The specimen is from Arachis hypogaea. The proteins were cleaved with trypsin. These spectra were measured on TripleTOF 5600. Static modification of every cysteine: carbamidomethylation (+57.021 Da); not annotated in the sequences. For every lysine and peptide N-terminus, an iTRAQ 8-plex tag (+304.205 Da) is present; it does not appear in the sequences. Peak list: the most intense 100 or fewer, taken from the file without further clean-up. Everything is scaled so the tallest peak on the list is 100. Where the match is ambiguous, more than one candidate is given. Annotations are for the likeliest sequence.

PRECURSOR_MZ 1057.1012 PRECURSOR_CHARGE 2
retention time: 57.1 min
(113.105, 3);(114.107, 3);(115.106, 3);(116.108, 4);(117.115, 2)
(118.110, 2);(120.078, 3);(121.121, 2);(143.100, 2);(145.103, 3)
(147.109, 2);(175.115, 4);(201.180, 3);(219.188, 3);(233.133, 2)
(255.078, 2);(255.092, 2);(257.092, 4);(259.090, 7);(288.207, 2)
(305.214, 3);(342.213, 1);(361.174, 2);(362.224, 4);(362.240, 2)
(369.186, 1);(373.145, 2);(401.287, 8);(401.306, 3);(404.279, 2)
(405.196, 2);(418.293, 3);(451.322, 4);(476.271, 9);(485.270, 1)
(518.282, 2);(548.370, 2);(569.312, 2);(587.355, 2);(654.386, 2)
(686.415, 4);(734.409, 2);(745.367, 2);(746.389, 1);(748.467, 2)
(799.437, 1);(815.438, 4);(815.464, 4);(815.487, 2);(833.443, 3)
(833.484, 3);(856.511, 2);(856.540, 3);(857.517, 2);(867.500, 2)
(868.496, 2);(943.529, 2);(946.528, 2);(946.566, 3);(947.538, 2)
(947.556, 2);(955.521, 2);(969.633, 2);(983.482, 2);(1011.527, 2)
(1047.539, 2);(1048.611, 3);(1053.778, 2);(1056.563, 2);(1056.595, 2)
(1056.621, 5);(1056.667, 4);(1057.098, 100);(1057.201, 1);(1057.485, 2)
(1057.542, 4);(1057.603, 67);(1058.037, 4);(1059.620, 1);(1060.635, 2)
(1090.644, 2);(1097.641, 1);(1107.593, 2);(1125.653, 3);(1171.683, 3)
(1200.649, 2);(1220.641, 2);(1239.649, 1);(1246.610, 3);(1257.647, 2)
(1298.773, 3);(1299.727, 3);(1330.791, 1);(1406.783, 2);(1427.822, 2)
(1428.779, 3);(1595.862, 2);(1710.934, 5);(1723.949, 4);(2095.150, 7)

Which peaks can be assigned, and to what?
288.207 y2
401.287 y3
856.511 y8
969.633 y9
1298.773 y12
362.240 b1
476.271 b2
686.415 b4
815.464 b5
943.529 b6
867.500 y16-H2O^2
1239.649 b9-H2O
1048.611 parent-NH3^2
1057.098 parent^2
305.214 tag ion
113.105 reporter
114.107 reporter
115.106 reporter
116.108 reporter
117.115 reporter
118.110 reporter
121.121 reporter

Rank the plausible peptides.
GNPLEQNSIGGLLDLLR [99%]